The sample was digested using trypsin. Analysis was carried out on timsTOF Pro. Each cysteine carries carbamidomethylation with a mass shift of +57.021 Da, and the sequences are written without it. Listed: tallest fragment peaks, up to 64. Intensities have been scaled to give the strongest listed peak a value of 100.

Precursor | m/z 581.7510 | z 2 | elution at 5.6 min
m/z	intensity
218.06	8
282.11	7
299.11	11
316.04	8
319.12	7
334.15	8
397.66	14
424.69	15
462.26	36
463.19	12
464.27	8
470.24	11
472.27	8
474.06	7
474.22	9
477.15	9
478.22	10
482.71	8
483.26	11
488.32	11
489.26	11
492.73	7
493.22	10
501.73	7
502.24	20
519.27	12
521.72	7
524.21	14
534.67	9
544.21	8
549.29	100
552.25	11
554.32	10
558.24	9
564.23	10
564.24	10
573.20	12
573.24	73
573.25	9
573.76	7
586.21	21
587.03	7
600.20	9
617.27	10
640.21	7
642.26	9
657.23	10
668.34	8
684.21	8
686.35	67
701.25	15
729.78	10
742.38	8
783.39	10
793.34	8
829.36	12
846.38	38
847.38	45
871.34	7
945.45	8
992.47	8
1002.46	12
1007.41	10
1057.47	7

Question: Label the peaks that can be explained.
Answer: {"462.26": "y4", "549.29": "y5 +S", "686.35": "y6 +H", "846.38": "y7 +C", "945.45": "y8 +V", "1002.46": "y9 +G", "501.73": "y9++", "218.06": "b2 +CG", "477.15": "b4 +VC", "701.25": "b6 +HS", "668.34": "y6-H2O", "829.36": "y7-NH3", "492.73": "y9-H2O++", "493.22": "y9-NH3++", "299.11": "b3-H2O", "573.25": "prec-NH3++"}

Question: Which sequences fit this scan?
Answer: CGVCHSLSSR [0.99]

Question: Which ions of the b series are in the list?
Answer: b2, b4 and b6.

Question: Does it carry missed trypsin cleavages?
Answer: It has none.

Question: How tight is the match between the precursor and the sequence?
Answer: The m/z calculates to 581.7582, so the error is -12.4 ppm.

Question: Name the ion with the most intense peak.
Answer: For m/z 549.29, the assignment is y5: the last 5 residues (SLSSR), charge 1+.